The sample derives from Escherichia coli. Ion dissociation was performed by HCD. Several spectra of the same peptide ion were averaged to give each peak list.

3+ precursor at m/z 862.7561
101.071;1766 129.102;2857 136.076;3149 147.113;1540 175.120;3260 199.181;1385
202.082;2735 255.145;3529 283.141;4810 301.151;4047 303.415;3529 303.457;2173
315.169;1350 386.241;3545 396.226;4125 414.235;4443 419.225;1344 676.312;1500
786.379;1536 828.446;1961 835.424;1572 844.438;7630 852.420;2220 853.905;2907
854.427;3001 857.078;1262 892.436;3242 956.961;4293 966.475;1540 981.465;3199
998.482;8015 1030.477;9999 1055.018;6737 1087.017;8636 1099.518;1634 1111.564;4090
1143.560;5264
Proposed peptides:
#1 GGSVLIM(ox)ENVM(ox)SNLKEESASGFVR (prob. 90%)
PTMs: oxidation on M7 and oxidation on M11 | Monoisotopic mass: 2585.2465 Da | Share of listed intensity explained: 66% | Bond coverage: 9 of 23
What each peak is: 175.120 (y1), 202.082 (b3), 283.141 (b4-H2O), 301.151 (b4), 315.169 (internal-SNL), 386.241 (a5), 396.226 (b5-H2O), 414.235 (b5), 852.420 (y8), 857.078 (p-NH3+++), 892.436 (y16++), 956.961 (y17++), 981.465 (y9), 998.482 (y18-CH4SO++), 1030.477 (y18++), 1055.018 (y19-CH4SO++), 1087.017 (y19++), 1111.564 (y20-CH4SO++), 1143.560 (y20++)